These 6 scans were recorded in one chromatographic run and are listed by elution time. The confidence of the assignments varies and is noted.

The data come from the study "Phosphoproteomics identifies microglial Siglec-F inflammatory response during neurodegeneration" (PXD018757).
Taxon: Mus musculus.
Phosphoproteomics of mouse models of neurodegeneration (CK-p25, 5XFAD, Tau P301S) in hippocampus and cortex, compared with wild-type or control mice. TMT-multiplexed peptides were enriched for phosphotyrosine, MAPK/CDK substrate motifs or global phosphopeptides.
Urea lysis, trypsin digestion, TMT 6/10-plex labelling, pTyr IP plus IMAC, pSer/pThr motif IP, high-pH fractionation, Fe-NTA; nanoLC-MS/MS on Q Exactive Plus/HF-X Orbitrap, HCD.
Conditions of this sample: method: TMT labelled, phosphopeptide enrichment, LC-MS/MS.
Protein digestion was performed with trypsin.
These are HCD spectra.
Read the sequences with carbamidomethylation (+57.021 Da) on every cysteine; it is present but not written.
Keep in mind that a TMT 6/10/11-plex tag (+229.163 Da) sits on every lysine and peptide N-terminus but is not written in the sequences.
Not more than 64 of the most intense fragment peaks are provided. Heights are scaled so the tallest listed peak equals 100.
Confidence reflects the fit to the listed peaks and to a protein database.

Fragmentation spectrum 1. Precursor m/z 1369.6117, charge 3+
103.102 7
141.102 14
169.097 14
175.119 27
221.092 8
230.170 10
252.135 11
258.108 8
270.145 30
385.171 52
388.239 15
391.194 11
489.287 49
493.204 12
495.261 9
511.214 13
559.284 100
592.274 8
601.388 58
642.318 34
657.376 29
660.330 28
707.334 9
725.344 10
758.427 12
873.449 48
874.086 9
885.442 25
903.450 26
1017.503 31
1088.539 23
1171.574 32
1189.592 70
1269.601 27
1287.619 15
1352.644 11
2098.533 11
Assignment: SATPATDGSATPATDGSVT[Phospho]PATDGSIT[Phospho]PATDGSVTPATDR
Conf.: 25%
Alternatives: SATPATDGSATPATDGS[Phospho]VTPATDGSIT[Phospho]PATDGSVTPATDR (5%); SATPATDGSATPAT[Phospho]DGSVTPATDGSIT[Phospho]PATDGSVTPATDR (5%); SATPATDGSATPATDGSVTPATDGS[Phospho]IT[Phospho]PATDGSVTPATDR (5%)
Too few site-determining ions to place the modification firmly.
Measured neutral mass: 4105.813 Da
Peak annotations (first sequence): 175.119 = y1, 391.194 = y3, 559.284 = y5, 660.330 = y6, 903.450 = y9, 1287.619 = y13, 388.239 = b2, 489.287 = b3, 657.376 = b5, 758.427 = b6, 873.449 = b7, 1017.503 = b9, 1088.539 = b10, 1189.592 = b11, 642.318 = y6-H2O, 885.442 = y9-H2O, 1269.601 = y13-H2O, 1171.574 = b11-H2O, 141.102 = int PA-CO, 169.097 = int PA, 252.135 = int ATP-H2O, 270.145 = int ATP, 385.171 = int PATD, 230.170 = tag ion

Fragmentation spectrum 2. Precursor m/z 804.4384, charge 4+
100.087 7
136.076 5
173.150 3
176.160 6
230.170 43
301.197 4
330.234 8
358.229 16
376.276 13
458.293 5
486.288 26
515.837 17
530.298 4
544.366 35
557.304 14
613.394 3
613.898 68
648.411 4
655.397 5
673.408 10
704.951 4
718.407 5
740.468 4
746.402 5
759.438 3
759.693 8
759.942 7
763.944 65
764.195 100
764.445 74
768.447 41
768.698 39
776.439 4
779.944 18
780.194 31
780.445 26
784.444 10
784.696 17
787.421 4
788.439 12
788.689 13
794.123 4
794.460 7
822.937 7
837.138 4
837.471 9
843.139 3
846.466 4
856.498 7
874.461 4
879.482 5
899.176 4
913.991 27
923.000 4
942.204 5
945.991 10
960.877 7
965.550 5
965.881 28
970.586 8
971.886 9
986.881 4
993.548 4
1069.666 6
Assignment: QQPYQM[Oxidation]RPSLYALS[Phospho]PVKEPAK
Conf.: 99%
PTMs: oxidation on M6 and phosphorylation on S14
Molecular formula: C134[13C]12H236N32[15N]3O41PS
Error: +0.5 ppm
Protein: Synaptopodin (Synpo, Q8CC35)
Position in protein: 792-812
Measured neutral mass: 3213.724 Da
Peak annotations: 376.276 = y1, 544.366 = y3, 673.408 = y4, 515.837 = y5++, 613.898 = y7++, 358.229 = b1, 486.288 = b2, 746.402 = b4, 874.461 = b5, 655.397 = y4-H2O, 648.411 = y8-H3PO4++, 704.951 = y9-H3PO4++, 740.468 = y10-H3PO4++, 780.445 = y10-H2O++, 970.586 = y14-H3PO4++, 945.991 = b14-H3PO4++, 330.234 = a1, 458.293 = a2, 718.407 = a4, 846.466 = a5, 779.944 = parent-H3PO4++++, 788.439 = parent-CH4SO++++, 136.076 = immonium Y, 230.170 = tag ion, 780.194 = parent-H3PO4++++ isotope, 788.689 = parent-CH4SO++++ isotope

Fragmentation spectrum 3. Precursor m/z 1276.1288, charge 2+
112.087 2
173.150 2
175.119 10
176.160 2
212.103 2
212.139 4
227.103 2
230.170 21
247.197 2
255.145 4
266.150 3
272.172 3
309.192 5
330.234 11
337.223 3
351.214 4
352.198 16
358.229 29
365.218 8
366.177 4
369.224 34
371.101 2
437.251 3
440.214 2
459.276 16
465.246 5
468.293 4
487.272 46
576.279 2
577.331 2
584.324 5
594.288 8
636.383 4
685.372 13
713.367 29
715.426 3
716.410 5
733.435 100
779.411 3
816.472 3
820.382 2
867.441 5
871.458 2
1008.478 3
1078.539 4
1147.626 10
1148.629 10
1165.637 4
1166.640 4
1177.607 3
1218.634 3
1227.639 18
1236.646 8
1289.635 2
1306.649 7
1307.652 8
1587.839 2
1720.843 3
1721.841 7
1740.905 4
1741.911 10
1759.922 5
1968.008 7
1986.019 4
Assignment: QEPEPGPNVEPSFT[Phospho]PPAVPPR
Conf.: 95%
PTMs: phosphorylation on T14
Molecular formula: C109[13C]4H173N27[15N]O37P
Error: +2.8 ppm
Protein: Microtubule-associated protein 1A (Map1a, Q9QYR6)
Position in protein: 2018-2038
Measured neutral mass: 2550.243 Da
Peak annotations: 175.119 = y1, 272.172 = y2, 369.224 = y3, 468.293 = y4, 636.383 = y6, 733.435 = y7, 358.229 = b1, 487.272 = b2, 584.324 = b3, 713.367 = b4, 867.441 = b6, 1078.539 = b8, 1177.607 = b9, 1306.649 = b10, 255.145 = y2-NH3, 351.214 = y3-H2O, 352.198 = y3-NH3, 716.410 = y7-NH3, 816.472 = y8-H3PO4, 1147.626 = y11-H3PO4, 1740.905 = y17-H3PO4, 1720.843 = b14-H3PO4, 330.234 = a1, 459.276 = a2, 685.372 = a4, 212.103 = int PN, 227.103 = int EP, 266.150 = int PPA, 365.218 = int PPAV, 366.177 = int PGPN, 440.214 = int PNVE, 465.246 = int PGPNV, 594.288 = int PGPNVE, 112.087 = immonium R-NH3, 230.170 = tag ion, 1148.629 = y11-H3PO4 isotope, 1307.652 = b10 isotope

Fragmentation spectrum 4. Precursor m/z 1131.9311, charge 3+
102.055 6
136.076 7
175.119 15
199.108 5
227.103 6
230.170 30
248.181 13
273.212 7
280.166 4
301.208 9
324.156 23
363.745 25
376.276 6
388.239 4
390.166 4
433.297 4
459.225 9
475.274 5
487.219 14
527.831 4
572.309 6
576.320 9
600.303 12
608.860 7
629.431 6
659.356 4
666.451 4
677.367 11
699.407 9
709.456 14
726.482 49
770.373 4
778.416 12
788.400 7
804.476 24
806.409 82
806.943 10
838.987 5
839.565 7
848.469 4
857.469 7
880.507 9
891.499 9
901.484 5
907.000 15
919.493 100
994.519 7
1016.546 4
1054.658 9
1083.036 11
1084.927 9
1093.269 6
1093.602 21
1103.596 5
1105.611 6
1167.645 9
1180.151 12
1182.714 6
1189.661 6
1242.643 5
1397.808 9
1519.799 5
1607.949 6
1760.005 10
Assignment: ASSTTELPPEYLTS[Phospho]PLSQQSQLPPKR
Conf.: 95%
PTMs: phosphorylation on S14
Molecular formula: C141[13C]8H244N35[15N]2O50P
Error: +2.4 ppm
Protein: Hepatocyte growth factor-regulated tyrosine kinase substrate (Hgs, Q99LI8)
Position in protein: 227-252
Measured neutral mass: 3392.771 Da
Peak annotations: 175.119 = y1, 629.431 = y3, 726.482 = y4, 363.745 = y4++, 839.565 = y5, 1054.658 = y7, 527.831 = y7++, 1182.714 = y8, 1397.808 = y10, 699.407 = y10++, 1607.949 = y12, 804.476 = y12++, 301.208 = b1, 388.239 = b2, 475.274 = b3, 576.320 = b4, 677.367 = b5, 806.409 = b6, 919.493 = b7, 1016.546 = b8, 1242.643 = b10, 709.456 = y4-NH3, 838.987 = y13-H3PO4++, 659.356 = b5-H2O, 788.400 = b6-H2O, 901.484 = b7-H2O, 273.212 = a1, 778.416 = a6, 891.499 = a7, 199.108 = int PE-CO, 227.103 = int PE, 324.156 = int PPE, 390.166 = int PEY, 487.219 = int PPEY, 600.303 = int PPEYL, 102.055 = immonium E, 136.076 = immonium Y, 230.170 = tag ion

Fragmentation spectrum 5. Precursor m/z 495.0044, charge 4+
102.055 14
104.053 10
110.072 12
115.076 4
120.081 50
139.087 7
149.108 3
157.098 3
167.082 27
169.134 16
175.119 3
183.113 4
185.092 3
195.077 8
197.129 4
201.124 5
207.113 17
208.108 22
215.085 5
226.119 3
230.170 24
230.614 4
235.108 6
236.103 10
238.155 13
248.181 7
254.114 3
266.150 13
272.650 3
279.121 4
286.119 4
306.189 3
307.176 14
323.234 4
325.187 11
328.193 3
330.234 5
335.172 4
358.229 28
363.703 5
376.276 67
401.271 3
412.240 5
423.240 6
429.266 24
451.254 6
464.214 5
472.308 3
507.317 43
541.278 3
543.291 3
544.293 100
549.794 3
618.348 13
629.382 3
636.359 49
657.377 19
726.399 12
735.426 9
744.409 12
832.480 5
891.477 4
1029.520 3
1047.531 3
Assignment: QADLSFSS[Phospho]PVEMK
Conf.: 95%
PTMs: phosphorylation on S8
Molecular formula: C78[13C]8H140N17[15N]2O29PS
Error: +7.7 ppm
Protein: Heterogeneous nuclear ribonucleoproteins C1/C2 (Hnrnpc, Q9Z204)
Position in protein: 225-237
Measured neutral mass: 1975.988 Da
Peak annotations: 376.276 = y1, 507.317 = y2, 636.359 = y3, 735.426 = y4, 832.480 = y5, 358.229 = b1, 429.266 = b2, 544.293 = b3, 657.377 = b4, 744.409 = b5, 891.477 = b6, 618.348 = y3-H2O, 451.254 = y6-H3PO4++, 412.240 = b2-NH3, 726.399 = b5-H2O, 1047.531 = b8-H3PO4, 330.234 = a1, 401.271 = a2, 629.382 = a4, 169.134 = int PV-CO, 183.113 = int LS-H2O, 197.129 = int PV, 201.124 = int LS, 207.113 = int SF-CO, 235.108 = int SF, 102.055 = immonium E, 104.053 = immonium M, 120.081 = immonium F, 230.170 = tag ion

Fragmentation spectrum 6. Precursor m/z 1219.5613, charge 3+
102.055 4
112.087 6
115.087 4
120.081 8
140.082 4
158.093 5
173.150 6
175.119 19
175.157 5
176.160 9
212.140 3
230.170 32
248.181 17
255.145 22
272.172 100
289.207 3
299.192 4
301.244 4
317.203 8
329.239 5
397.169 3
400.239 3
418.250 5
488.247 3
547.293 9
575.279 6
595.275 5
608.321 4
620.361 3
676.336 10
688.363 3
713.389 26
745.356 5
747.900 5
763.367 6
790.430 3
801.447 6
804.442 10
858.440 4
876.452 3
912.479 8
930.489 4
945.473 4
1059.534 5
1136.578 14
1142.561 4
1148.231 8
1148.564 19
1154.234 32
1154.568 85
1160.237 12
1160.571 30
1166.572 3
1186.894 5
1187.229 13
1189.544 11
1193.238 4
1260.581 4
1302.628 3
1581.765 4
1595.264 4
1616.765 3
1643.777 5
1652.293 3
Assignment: STEESLS[Phospho]EDAFTESELS[Phospho]PIREELLSSEPR
Conf.: 98%
PTMs: phosphorylation on S7 and phosphorylation on S17
Molecular formula: C145[13C]4H241N36[15N]O65P2
Error: +9.6 ppm
Protein: Oxidation resistance protein 1 (Oxr1, Q4KMM3)
Position in protein: 330-358
Measured neutral mass: 3655.662 Da
Peak annotations: 175.119 = y1, 272.172 = y2, 488.247 = y4, 575.279 = y5, 688.363 = y6, 801.447 = y7, 930.489 = y8, 1059.534 = y9, 608.321 = y10++, 713.389 = y12++, 317.203 = b1, 418.250 = b2, 547.293 = b3, 676.336 = b4, 763.367 = b5, 876.452 = b6, 158.093 = y1-NH3, 255.145 = y2-NH3, 912.479 = y8-H2O, 747.900 = y13-H3PO4++, 804.442 = y14-H3PO4++, 1136.578 = y20-H3PO4++, 400.239 = b2-H2O, 745.356 = b5-H2O, 858.440 = b6-H2O, 945.473 = b7-H3PO4, 1189.544 = b9-H3PO4, 1260.581 = b10-H3PO4, 289.207 = a1, 1186.894 = parent-H3PO4+++, 102.055 = immonium E, 112.087 = immonium R-NH3, 120.081 = immonium F, 230.170 = tag ion, 1187.229 = parent-H3PO4+++ isotope